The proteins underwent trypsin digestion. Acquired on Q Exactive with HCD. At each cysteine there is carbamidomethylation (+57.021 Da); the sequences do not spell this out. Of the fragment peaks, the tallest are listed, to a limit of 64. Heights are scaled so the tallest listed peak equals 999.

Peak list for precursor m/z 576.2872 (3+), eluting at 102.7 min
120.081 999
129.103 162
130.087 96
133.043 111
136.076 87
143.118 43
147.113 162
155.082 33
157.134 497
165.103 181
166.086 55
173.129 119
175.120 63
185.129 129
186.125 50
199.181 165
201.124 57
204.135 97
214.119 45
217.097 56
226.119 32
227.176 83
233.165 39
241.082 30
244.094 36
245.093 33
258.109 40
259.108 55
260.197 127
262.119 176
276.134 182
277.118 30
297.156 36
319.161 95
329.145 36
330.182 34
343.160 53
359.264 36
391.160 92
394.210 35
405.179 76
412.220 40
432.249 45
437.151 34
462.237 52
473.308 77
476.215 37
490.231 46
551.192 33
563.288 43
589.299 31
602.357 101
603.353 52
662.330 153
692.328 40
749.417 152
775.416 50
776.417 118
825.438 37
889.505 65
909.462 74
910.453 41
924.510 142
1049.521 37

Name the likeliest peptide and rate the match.
AIFQEAGTCFENVIK
Confidence: 0.99

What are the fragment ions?
120.081	imm. F
129.103	y1-H2O
130.087	y1-NH3
133.043	imm. C(cam)
147.113	y1
157.134	a2
185.129	b2
186.125	int NV-CO
214.119	int NV
244.094	int EN
258.109	int QE
259.108	int FE-H2O
260.197	y2
276.134	int FQ
277.118	int FE
329.145	int QEA
343.160	int ENV
359.264	y3
391.160	int FEN
405.179	int FQE
437.151	int CFE
473.308	y4
476.215	int FQEA
490.231	int FENV
551.192	int CFEN
589.299	b5
602.357	y5
749.417	y6
909.462	y7
1049.521	y9-H2O

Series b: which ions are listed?
b2 and b5.